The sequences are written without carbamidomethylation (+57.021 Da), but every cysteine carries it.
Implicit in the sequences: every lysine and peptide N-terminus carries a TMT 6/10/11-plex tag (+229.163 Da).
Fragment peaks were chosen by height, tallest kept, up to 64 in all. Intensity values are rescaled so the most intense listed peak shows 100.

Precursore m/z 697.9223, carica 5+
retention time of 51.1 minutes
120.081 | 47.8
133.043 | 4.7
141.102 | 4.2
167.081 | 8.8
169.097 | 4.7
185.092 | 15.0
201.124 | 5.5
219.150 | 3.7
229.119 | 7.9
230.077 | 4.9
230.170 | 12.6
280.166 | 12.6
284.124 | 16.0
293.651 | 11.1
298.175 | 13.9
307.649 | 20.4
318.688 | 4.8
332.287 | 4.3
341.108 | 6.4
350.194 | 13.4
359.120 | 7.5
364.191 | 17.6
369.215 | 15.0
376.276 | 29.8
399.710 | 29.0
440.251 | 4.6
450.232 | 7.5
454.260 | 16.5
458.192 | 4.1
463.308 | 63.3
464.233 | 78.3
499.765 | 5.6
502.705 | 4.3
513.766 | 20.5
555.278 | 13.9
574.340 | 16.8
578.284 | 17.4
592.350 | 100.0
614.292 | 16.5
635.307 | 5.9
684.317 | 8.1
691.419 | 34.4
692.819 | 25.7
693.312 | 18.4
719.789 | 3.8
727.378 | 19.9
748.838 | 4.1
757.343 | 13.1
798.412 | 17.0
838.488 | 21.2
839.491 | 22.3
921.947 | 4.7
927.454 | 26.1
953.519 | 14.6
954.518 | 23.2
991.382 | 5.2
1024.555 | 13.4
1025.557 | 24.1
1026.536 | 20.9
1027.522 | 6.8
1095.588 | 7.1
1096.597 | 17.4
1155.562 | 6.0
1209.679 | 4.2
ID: SHCIAEVENDEMPADLPSLAADFVESK with an iron(III) ion in place of three protons (+52.911 Da); the site is not settled
Match probability: 90%
Source protein: Albumin (ALB, P02768) | Organism: Homo sapiens | Observed mass: 3484.575 Da
Labelled peaks: 120.081 -> F immonium; 133.043 -> C(cam) immonium; 141.102 -> int. PA-CO; 167.081 -> int. PS-H2O; 169.097 -> int. PA; 185.092 -> int. PS; 201.124 -> int. SL; 229.119 -> int. EV; 230.077 -> int. ND; 230.170 -> whole tag; 280.166 -> int. LPS-H2O; 298.175 -> int. LPS; 307.649 -> b3²⁺; 341.108 -> int. END-H2O; 359.120 -> int. END; 364.191 -> b4²⁺; 369.215 -> int. PSLA; 376.276 -> y1; 399.710 -> b5²⁺; 440.251 -> int. PSLAA; 454.260 -> b2; 463.308 -> y2; 464.233 -> b6²⁺; 513.766 -> b7²⁺; 555.278 -> int. PSLAAD; 574.340 -> y3-H2O; 578.284 -> b8²⁺; 592.350 -> y3; 614.292 -> b3; 635.307 -> b9²⁺; 691.419 -> y4; 692.819 -> b10²⁺; 727.378 -> b4; 757.343 -> b11²⁺; 798.412 -> b5; 838.488 -> y5; 839.491 -> y5 isotope; 927.454 -> b6; 953.519 -> y6; 1024.555 -> y7; 1095.588 -> y8; 1155.562 -> b8

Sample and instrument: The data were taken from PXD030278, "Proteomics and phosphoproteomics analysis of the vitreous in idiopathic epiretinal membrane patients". Origin (species): Homo sapiens. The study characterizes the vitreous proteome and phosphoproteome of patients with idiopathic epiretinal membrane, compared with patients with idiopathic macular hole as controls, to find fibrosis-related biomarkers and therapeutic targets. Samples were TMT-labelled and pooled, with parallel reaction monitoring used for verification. The protease used was trypsin. MS/MS on Orbitrap Exploris 480, fragmentation by HCD.